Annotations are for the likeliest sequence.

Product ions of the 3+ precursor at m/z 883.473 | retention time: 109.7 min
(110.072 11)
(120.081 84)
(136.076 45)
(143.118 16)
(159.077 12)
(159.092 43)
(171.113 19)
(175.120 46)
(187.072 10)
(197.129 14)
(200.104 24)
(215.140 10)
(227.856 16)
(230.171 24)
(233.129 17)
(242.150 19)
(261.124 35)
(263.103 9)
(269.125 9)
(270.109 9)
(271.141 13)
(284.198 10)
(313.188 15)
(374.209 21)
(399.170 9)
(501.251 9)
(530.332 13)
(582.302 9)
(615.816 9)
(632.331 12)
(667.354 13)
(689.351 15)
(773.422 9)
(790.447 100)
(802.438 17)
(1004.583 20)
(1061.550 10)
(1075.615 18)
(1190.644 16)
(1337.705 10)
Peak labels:
- imm(F), 120.081
- imm(Y), 136.076
- a2, 143.118
- internal GT, 159.077
- b2, 171.113
- y1, 175.120
- internal DA, 187.072
- internal TI-H2O, 197.129
- internal AQ, 200.104
- internal TI, 215.140
- internal PY-CO, 233.129
- internal GIA, 242.150
- internal PY, 261.124
- internal FD, 263.103
- internal AAQ, 271.141
- b3, 284.198
- internal LAQ, 313.188
- internal IPY, 374.209
- y4, 530.332
- y6-NH3, 773.422
- y6, 790.447
- y8, 1004.583
- y9, 1075.615
- y10, 1190.644
- y11, 1337.705
Best candidate: IGIAAQMVGLAQGTFDATIPYLLER
Estimated probability: 90%
Lower-ranked matches: nothing close
Modified residues: none | Elemental formula: C120H194N30O35S | Calculated mass: 2647.4044 Da | Bonds covered: 9 of 24 | Observed mass: 2647.397 Da | Order not shown by the fragments: I1-G2, A4-T14, T18-I19, P20-Y21, L22-E24

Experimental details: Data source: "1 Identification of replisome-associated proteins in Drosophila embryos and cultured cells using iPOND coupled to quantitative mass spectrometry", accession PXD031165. The sample material stems from Drosophila melanogaster. iPOND (isolation of proteins on nascent DNA) coupled to TMT quantitative proteomics was used to identify replication fork-associated proteins in post-MZT Drosophila embryos and cultured S2 cells. EdU pulse-labelled samples were compared with thymidine chase controls across biological replicates multiplexed in one TMT experiment per system. Recorded for this sample: extract: iPOND streptavidin pull-down of EdU-labelled nascent chromatin; multiplexed conditions: EdU pulse and thymidine chase replicates. Protease: trypsin. Fragmentation by HCD.